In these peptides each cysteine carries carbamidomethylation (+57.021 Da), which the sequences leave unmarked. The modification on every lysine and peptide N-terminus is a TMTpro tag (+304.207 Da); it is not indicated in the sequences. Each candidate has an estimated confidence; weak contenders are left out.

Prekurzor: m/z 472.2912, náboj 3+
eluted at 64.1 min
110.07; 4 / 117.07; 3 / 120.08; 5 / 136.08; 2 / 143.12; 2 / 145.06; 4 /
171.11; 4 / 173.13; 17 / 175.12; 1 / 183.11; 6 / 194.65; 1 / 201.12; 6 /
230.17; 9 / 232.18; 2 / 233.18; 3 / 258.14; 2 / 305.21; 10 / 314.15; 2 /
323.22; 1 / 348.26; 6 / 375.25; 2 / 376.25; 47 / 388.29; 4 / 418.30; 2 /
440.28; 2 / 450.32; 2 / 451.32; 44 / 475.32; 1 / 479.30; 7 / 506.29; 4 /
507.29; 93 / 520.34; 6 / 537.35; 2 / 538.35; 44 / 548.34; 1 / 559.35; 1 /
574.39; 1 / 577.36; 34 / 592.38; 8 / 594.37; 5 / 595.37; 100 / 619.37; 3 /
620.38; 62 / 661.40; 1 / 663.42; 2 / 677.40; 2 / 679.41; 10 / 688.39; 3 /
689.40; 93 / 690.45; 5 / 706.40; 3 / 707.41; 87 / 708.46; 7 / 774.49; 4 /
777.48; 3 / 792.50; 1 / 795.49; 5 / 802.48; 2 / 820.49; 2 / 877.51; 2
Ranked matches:
- AMLSLGSK (firm)
PTMs: only the fixed ones
Molecular formula: C50[13C]14H113N11[15N]4O17S
Calculated monoisotopic mass: 1413.8511 Da
Matched intensity: 91%
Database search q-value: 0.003
Explained peaks:
110.07; 4 [?] / 117.07; 3 [internal GS-CO] / 120.08; 5 [?] / 136.08; 2 [?] / 143.12; 2 [internal LG-CO] / 145.06; 4 [internal GS] /
171.11; 4 [internal LG] / 173.13; 17 [internal LS-CO] / 175.12; 1 [?] / 183.11; 6 [internal LS-H2O] / 194.65; 1 [?] / 201.12; 6 [internal LS] /
230.17; 9 [?] / 232.18; 2 [?] / 233.18; 3 [?] / 258.14; 2 [internal SLG] / 305.21; 10 [whole tag] / 314.15; 2 [?] /
323.22; 1 [?] / 348.26; 6 [a1] / 375.25; 2 [?] / 376.25; 47 [b1] / 388.29; 4 [?] / 418.30; 2 [?] /
440.28; 2 [?] / 450.32; 2 [?] / 451.32; 44 [y1] / 475.32; 1 [?] / 479.30; 7 [a2] / 506.29; 4 [?] /
507.29; 93 [b2] / 520.34; 6 [y2-H2O] / 537.35; 2 [?] / 538.35; 44 [y2] / 548.34; 1 [?] / 559.35; 1 [?] /
574.39; 1 [?] / 577.36; 34 [y3-H2O] / 592.38; 8 [a3] / 594.37; 5 [?] / 595.37; 100 [y3] / 619.37; 3 [?] /
620.38; 62 [b3] / 661.40; 1 [?] / 663.42; 2 [?] / 677.40; 2 [?] / 679.41; 10 [a4] / 688.39; 3 [?] /
689.40; 93 [b4-H2O] / 690.45; 5 [y4-H2O] / 706.40; 3 [?] / 707.41; 87 [b4] / 708.46; 7 [y4] / 774.49; 4 [?] /
777.48; 3 [y5-H2O] / 792.50; 1 [a5] / 795.49; 5 [y5] / 802.48; 2 [b5-H2O] / 820.49; 2 [b5] / 877.51; 2 [b6]

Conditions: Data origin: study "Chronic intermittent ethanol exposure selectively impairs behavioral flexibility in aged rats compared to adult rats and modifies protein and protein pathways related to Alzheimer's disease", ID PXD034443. The sample derives from Rattus norvegicus. Conditions of this sample: material: hippocampus; time: young adult (8 weeks old at start); tmt mix: ethanol gavage and water gavage rats; fraction: 21. The proteins were cleaved with trypsin. Spectra were acquired on Q Exactive HF.